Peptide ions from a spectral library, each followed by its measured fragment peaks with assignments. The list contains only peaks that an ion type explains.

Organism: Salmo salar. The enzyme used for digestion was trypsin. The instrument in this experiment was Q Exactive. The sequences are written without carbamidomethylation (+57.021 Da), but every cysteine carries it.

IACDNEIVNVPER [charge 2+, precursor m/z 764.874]
384.186 / 177 y3-NH3
401.214 / 1000 y3
500.283 / 284 y4
614.327 / 405 y5
686.245 / 89 b6-NH3
713.390 / 934 y6
826.480 / 737 y7
955.518 / 254 y8
1069.566 / 246 y9
1184.593 / 372 y10
Estimated confidence: 99%